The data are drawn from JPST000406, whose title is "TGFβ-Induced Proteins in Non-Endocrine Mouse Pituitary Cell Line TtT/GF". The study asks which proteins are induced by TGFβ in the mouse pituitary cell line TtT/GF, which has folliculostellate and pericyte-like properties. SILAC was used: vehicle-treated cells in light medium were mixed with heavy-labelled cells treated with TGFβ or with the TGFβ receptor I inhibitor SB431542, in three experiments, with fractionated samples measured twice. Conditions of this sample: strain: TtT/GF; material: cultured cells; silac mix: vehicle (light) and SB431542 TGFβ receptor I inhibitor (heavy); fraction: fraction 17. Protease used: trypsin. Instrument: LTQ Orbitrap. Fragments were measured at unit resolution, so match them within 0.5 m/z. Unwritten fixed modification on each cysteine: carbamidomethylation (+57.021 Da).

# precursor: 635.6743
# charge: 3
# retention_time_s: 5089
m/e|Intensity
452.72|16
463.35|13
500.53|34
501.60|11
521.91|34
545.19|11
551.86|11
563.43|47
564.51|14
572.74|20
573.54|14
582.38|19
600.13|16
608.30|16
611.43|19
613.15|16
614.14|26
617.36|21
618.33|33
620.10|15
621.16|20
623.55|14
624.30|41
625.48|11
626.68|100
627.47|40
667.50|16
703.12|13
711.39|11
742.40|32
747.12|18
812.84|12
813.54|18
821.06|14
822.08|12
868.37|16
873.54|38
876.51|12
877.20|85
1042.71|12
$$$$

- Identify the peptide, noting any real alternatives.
  AGK(+6)PVICATQMLESM(ox)IK(+6) [fairly confident]

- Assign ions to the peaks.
  y4 500.53, y9²⁺ 551.86, b11²⁺ 582.38, y5-H2O 611.43, y11²⁺ 667.50, y6 742.40, b14²⁺ 747.12, y7 873.54, b16²⁺ 877.20